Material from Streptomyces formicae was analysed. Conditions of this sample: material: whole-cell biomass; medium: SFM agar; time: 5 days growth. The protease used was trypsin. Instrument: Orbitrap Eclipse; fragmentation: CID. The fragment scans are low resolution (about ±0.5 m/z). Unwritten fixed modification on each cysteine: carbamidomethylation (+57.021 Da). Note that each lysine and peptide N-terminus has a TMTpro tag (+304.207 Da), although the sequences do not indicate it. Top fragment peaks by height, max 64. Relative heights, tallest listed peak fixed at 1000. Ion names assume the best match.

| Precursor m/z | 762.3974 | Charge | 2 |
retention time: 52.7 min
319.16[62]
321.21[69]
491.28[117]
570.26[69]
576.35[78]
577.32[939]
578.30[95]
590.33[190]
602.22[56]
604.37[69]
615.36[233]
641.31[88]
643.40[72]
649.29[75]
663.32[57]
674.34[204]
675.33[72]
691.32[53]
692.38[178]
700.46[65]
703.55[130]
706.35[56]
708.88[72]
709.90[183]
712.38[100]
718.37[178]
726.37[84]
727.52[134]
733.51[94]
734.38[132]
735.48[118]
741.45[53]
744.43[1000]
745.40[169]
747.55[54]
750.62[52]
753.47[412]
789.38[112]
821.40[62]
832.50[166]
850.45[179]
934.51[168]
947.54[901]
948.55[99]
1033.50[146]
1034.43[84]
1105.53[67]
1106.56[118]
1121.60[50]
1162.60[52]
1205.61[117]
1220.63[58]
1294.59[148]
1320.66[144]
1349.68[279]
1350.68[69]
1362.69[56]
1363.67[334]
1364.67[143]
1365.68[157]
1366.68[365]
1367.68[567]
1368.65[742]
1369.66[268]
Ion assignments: 491.28: b2, 577.32: y5, 578.30: y5 M+1, 590.33: b3, 674.34: y6-H2O, 692.38: y6, 703.55: b4, 753.47: precursor-H2O^2, 821.40: y7, 832.50: b5, 934.51: y8, 947.54: b6, 948.55: b6 M+1, 1033.50: y9, 1034.43: y9 M+1, 1121.60: b8, 1162.60: y10, 1220.63: b9, 1349.68: b10, 1350.68: b10 M+1
Interpretation: GEVLEDSSVER 99%
Formula: C57[13C]7H107N15[15N]2O25
Calculated monoisotopic mass: 1522.7800 Da
Error: +0.2 ppm
Cleavages seen: 9 of 10
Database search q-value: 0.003
Protein: Fumarate/succinate/L-aspartate dehydrogenase (KY5_1540c, A0A291Q4V1)
Protein's organism: Streptomyces formicae
Measured neutral mass: 1522.780 Da
Peptide ends: one end was not made by the enzyme